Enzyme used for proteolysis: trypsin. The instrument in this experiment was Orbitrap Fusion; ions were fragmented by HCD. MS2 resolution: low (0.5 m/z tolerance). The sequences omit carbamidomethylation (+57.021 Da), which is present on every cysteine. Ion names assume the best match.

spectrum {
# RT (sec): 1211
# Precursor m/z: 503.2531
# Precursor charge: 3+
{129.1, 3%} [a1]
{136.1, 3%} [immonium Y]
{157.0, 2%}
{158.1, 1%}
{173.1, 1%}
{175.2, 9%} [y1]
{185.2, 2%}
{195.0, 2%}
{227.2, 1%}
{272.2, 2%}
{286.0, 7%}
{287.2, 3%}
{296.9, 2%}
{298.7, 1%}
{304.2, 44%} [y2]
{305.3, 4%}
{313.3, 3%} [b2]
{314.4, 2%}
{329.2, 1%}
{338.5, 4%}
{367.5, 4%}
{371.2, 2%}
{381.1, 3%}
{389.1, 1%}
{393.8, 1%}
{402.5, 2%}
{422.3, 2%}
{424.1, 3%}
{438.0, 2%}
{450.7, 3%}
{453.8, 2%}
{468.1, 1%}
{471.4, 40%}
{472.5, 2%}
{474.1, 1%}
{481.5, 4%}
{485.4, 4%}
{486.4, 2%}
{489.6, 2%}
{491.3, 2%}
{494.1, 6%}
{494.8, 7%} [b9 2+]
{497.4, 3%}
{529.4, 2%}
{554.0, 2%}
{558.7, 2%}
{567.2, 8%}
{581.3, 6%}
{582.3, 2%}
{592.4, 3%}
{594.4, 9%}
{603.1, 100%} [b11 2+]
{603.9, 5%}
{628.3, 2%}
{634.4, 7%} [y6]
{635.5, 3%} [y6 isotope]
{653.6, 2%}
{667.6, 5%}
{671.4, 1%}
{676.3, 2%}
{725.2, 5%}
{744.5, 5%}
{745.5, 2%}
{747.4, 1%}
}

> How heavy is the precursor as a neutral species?
The value is 1506.737 Da, the product of (m/z − 1.00728) and 3.

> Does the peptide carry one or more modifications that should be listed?
No, none to report.

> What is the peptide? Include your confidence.
RRPGMYIGGTDER 0.99

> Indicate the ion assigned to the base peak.
m/z 603.1 is b11 2+: the first 11 residues (RRPGMYIGGTD), charge 2+.

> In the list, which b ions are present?
b2, b9 and b11.

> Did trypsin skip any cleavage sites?
missed=1; after R1.